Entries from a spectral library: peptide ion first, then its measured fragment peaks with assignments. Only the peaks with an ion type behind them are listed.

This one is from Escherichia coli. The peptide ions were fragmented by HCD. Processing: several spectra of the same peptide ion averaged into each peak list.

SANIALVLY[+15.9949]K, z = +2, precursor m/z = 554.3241
129.10 | 56% [y1-H2O] / 130.09 | 36% [y1-NH3] / 131.08 | 100% [a2] / 136.08 | 27% [immonium Y] / 147.11 | 71% [y1] / 159.08 | 58% [b2]
273.12 | 48% [b3] / 284.20 | 48% [int(ALV)] / 298.21 | 9% [int(IAL)] / 308.16 | 8% [y2-H2O] / 326.17 | 29% [y2] / 358.21 | 12% [a4]
386.20 | 7% [b4] / 412.26 | 12% [int(NIAL)] / 439.26 | 26% [y3] / 538.32 | 16% [y4] / 651.41 | 20% [y5] / 722.44 | 59% [y6]
835.53 | 13% [y7] / 949.57 | 11% [y8]
How sure: firm

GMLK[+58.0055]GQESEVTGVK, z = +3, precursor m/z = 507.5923
129.10 | 64% [y1-H2O] / 130.09 | 30% [y1-NH3] / 147.11 | 59% [y1] / 161.07 | 100% [a2] / 189.07 | 40% [b2] / 246.18 | 12% [y2]
303.20 | 33% [y3] / 404.25 | 72% [y4] / 503.32 | 61% [y5] / 601.31 | 16% [y11-H2O(2+)] / 614.35 | 12% [y6-H2O] / 632.36 | 40% [y6]
719.39 | 63% [y7] / 848.44 | 20% [y8] / 1015.50 | 11% [y10-H2O] / 1016.50 | 13% [y10-NH3] / 1017.48 | 9% [y10-NH3 M+1] / 1033.52 | 43% [y10]
How sure: firm

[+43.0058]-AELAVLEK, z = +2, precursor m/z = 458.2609
72.08 | 11% [immonium V] / 84.08 | 5% [immonium K-NH3] / 86.10 | 100% [immonium L/I] / 87.06 | 40% [a1] / 102.06 | 27% [immonium E] / 115.05 | 99% [b1]
129.10 | 15% [y1-H2O] / 130.09 | 6% [y1-NH3] / 147.11 | 24% [y1] / 185.13 | 10% [int(LA)] / 243.14 | 8% [int(EL)] / 244.09 | 40% [b2]
258.15 | 12% [y2-H2O] / 276.16 | 14% [y2] / 284.20 | 16% [int(LAV)] / 314.18 | 5% [int(ELA)] / 357.18 | 10% [b3] / 389.24 | 30% [y3]
413.24 | 9% [int(ELAV)] / 488.31 | 24% [y4] / 559.35 | 48% [y5] / 672.43 | 51% [y6] / 673.43 | 12% [y6 M+1] / 801.47 | 11% [y7]
How sure: firm

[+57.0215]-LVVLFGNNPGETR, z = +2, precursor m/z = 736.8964
120.08 | 13% [immonium F] / 143.12 | 89% [a1] / 175.12 | 13% [y1] / 185.17 | 7% [int(VL-CO)] / 213.16 | 8% [int(VL)] / 242.19 | 100% [a2]
270.18 | 85% [b2] / 276.17 | 12% [y2] / 369.25 | 47% [b3] / 482.34 | 9% [b4] / 542.26 | 5% [y5-NH3] / 559.29 | 10% [y5]
844.40 | 29% [y8] / 991.46 | 46% [y9] / 1104.55 | 31% [y10] / 1203.62 | 40% [y11] / 1204.61 | 16% [y11 M+1]
How sure: firm

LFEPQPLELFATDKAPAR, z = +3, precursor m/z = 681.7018
101.07 | 15% [immonium Q] / 102.06 | 15% [immonium E] / 120.08 | 48% [immonium F] / 175.12 | 8% [y1] / 233.16 | 62% [a2] / 261.16 | 36% [b2]
340.19 | 16% [int(PLE)] / 343.21 | 10% [y3] / 372.19 | 12% [b3-H2O] / 390.20 | 30% [b3] / 414.25 | 8% [y4] / 609.83 | 8% [y11(2+)]
640.35 | 11% [y6-NH3] / 714.90 | 66% [y13(2+)] / 758.41 | 11% [y7] / 770.42 | 10% [y14-NH3(2+)] / 827.45 | 15% [y15(2+)] / 829.45 | 16% [y8]
842.44 | 100% [b15-NH3(2+)] / 976.52 | 18% [y9] / 1089.60 | 13% [y10] / 1428.78 | 17% [y13]
How sure: firm